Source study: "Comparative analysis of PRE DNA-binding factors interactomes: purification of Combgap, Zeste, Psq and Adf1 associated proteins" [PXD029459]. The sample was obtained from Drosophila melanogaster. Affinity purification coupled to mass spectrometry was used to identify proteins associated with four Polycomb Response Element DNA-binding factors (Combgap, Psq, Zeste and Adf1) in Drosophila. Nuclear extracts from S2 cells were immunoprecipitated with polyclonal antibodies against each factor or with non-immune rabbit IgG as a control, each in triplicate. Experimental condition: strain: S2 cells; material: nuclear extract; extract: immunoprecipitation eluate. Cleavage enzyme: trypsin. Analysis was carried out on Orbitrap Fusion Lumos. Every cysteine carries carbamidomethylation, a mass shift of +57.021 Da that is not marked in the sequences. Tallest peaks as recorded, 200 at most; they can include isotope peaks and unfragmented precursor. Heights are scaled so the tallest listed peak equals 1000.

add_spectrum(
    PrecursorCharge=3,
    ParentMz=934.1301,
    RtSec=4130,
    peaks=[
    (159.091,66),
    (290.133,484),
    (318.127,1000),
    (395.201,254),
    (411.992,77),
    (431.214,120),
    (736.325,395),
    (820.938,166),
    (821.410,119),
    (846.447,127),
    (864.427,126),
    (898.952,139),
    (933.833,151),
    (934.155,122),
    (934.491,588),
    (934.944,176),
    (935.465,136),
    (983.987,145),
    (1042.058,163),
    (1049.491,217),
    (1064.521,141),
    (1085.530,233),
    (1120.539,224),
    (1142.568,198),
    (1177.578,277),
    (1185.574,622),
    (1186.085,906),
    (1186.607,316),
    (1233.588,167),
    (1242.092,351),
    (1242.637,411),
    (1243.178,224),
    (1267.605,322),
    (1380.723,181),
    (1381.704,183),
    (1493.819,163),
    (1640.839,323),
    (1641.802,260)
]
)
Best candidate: MWISNSDVAGVFLIFANAKPEDGYR (0.90)
Calculated monoisotopic mass: 2799.3690 Da; Precursor neutral mass: 2799.368 Da; Residues the ladder does not order: M1-W2, S4-A9, G10-V11, F12-I14, N17-A18, P20-D22, G23-R25
Annotated peaks: 159.091 -> W immonium, 290.133 -> a(2), 318.127 -> b(2), 395.201 -> y(3), 431.214 -> b(3), 736.325 -> y(6), 820.938 -> y(14) 2+, 864.427 -> y(7), 898.952 -> y(16) 2+, 1049.491 -> y(9), 1120.539 -> y(10), 1185.574 -> y(22) 2+, 1186.085 -> y(22) 2+ iso1, 1267.605 -> y(11), 1640.839 -> y(14)